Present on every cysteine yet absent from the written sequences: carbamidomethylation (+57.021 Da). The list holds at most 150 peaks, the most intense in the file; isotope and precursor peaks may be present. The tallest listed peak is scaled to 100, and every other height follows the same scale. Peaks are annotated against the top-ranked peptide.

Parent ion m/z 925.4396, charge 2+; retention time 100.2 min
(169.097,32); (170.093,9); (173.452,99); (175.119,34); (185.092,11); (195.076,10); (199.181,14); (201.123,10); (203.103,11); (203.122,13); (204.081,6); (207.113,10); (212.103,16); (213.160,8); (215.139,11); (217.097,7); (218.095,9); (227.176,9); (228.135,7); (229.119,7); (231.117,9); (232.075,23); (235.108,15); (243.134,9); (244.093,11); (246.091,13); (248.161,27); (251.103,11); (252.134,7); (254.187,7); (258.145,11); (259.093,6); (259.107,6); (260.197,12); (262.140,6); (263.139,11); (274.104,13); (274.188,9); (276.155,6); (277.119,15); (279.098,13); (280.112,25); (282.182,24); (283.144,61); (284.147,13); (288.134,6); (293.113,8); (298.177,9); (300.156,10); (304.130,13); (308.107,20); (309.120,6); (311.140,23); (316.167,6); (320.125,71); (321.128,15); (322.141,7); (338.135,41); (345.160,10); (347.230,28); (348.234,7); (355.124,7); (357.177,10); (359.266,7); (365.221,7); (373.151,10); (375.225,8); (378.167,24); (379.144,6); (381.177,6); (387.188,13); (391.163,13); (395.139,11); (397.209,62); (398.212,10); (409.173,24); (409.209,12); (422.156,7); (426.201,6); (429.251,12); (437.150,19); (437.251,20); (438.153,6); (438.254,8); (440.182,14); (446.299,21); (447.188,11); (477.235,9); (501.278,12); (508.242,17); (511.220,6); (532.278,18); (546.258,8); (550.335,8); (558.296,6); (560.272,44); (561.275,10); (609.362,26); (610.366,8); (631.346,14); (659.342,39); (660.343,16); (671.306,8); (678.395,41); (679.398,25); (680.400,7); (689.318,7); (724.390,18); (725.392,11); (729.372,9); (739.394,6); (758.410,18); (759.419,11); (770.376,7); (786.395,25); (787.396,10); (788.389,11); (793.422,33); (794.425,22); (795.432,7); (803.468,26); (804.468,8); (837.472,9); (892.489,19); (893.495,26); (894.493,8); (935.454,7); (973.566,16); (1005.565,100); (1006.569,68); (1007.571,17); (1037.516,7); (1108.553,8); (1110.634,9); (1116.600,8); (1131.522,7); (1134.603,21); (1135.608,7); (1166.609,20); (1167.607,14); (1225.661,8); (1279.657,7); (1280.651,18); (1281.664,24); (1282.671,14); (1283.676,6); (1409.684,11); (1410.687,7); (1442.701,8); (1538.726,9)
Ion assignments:
- 248.161: y2 +TK
- 347.230: y3 +V
- 446.299: y4 +V
- 609.362: y5 +Y
- 724.390: y6 +D
- 837.472: y7 +I
- 1005.565: y9 +PA
- 1134.603: y10 +E
- 1281.664: y11 +F
- 338.135: b3 +SSY
- 409.173: b4 +A
- 1116.600: y10-H2O
- 320.125: b3-H2O
- 391.163: b4-H2O
- 381.177: a4
- 282.182: int(PAI)
- 300.156: int(AID)
- 304.130: int(SYA-H2O)
- 322.141: int(SYA)
- 378.167: int(DYV)
- 379.144: int(ACF)
- 395.139: int(YAC)
- 397.209: int(PAID)
- 437.150: int(CFE)
- 477.235: int(DYVV)
- 560.272: int(PAIDY)
- 659.342: int(PAIDYV)
- 321.128: b3-H2O iso1
- 348.234: y3 iso1
- 398.212: int(PAID) iso1
- 438.153: int(CFE) iso1
- 561.275: int(PAIDY) iso1
- 610.366: y5 iso1
- 660.343: int(PAIDYV) iso1
- 725.392: y6 iso1
- 1006.569: y9 iso1
- 1007.571: y9 iso2
- 1135.608: y10 iso1
- 1282.671: y11 iso1
- 1283.676: y11 iso2
Proposed peptide: SSYACFEPAIDYVVTK
ID confidence: 0.99
Chemical formula: C84H124N18O27S
Intensity explained: 38%
Bonds covered: 11 of 15
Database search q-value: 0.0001
Protein: Carbamoyl phosphate synthase large chain (carB, Q8RG86)
Protein positions: 341-356
Taxon: Fusobacterium nucleatum
Measured neutral mass: 1848.865 Da
Probable second peptide in the scan: FYEENCLVDQIYVR [z=2] - y1 175.119, y2 274.188, b2 311.140, y3 437.251, b3 440.182, y4 550.335, y5 678.395, y6 793.422, y7 892.489, y10 1279.657

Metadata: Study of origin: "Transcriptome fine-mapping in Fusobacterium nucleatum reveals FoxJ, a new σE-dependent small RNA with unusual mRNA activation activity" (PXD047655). Derived from Fusobacterium nucleatum subsp. nucleatum ATCC 23726. The sample: strain: ATCC 23726; material: cells; genome: NZ_CP028109.1. Cleaved with trypsin. Fragmentation was carried out by HCD, with Orbitrap Fusion as the instrument.